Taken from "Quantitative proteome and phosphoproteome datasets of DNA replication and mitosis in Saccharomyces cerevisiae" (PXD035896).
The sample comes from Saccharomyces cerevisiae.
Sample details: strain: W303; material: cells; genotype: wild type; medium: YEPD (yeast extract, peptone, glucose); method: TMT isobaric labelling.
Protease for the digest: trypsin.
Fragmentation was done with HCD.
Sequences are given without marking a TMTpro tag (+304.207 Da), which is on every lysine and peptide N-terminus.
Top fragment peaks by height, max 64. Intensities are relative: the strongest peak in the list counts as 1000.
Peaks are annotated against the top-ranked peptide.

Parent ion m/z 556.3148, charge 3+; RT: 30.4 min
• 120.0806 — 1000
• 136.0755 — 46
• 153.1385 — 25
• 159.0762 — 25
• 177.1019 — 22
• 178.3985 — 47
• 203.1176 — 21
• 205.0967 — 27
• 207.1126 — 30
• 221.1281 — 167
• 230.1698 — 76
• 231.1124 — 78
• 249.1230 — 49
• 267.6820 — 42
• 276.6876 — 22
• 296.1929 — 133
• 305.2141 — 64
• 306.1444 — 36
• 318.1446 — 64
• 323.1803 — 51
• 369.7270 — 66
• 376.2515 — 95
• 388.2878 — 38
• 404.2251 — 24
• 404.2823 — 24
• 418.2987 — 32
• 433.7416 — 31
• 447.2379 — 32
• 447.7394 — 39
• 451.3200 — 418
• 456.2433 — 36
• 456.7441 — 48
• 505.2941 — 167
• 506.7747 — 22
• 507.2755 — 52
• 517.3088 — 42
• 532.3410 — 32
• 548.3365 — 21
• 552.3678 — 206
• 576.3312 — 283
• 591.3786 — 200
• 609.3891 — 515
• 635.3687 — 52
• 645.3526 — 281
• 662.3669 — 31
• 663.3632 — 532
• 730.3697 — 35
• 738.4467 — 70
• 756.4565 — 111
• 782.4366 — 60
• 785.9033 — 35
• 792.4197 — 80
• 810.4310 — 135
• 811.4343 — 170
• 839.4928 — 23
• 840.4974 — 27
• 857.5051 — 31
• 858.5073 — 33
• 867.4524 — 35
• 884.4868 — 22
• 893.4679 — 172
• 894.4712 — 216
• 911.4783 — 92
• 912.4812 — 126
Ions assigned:
451.32 → y(1)
552.37 → y(2)
276.69 → y(2) 2+
609.39 → y(3)
756.46 → y(4)
857.51 → y(5)
376.25 → b(1)
505.29 → b(2)
576.33 → b(3)
663.36 → b(4)
810.43 → b(5)
911.48 → b(6)
267.68 → y(2)-H2O 2+
591.38 → y(3)-H2O
296.19 → y(3)-H2O 2+
738.45 → y(4)-H2O
369.73 → y(4)-H2O 2+
839.49 → y(5)-H2O
645.35 → b(4)-H2O
792.42 → b(5)-H2O
893.47 → b(6)-H2O
548.34 → a(3)
635.37 → a(4)
782.44 → a(5)
159.08 → AS internal
177.10 → FG-CO internal
205.10 → FG internal
221.13 → FT-CO internal
231.11 → FT-H2O internal
249.12 → FT internal
306.14 → ASF internal
120.08 → imm F
305.21 → intact tag
858.51 → y(5) iso1
ID: AEASFTFGTK
Confidence: 0.99
Modified residues: only the fixed ones
Calculated mass: 1665.9223 Da
Mass error: +0.2 ppm
Matched intensity: 78%
Cleavages seen: 9 of 9
Protein's organism: Saccharomyces cerevisiae
Stretches of unproven order: none